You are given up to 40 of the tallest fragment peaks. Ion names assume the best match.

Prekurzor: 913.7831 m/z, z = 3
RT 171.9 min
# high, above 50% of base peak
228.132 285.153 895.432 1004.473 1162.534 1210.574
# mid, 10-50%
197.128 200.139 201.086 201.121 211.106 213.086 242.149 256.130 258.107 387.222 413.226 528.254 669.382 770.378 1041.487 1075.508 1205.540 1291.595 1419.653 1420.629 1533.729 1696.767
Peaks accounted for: a2 at 200.139 | b2-NH3 at 211.106 | b2 at 228.132 | int(QL) at 242.149 | int(EQ) at 258.107 | b3 at 285.153 | y3 at 413.226 | y4 at 528.254 | y6 at 770.378 | y8 at 1004.473 | y9 at 1075.508 | y10 at 1162.534 | y11 at 1291.595 | y12 at 1420.629 | y13 at 1533.729 | y14 at 1696.767
Rank 1: INGIFEQLGAYIQ(deam)ESASFLEDTHR
Confidence in the match: tentative
Lower-ranked matches: INGIFEQLGAYIQESASFLEDTHR selected as M+1 (doubtful)
A deamidated peptide is hard to tell from a heavier isotope of the unmodified one.
Species: Mus musculus
Precursor neutral mass: 2738.327 Da

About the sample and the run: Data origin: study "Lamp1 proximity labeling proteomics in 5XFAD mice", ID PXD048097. Organism: Mus musculus. Conditions of this sample: treatment: proximity labeling with Lamp1 bait. Cleavage enzyme: trypsin. The peptide ions were fragmented by HCD; the mass spectrometer was Q Exactive.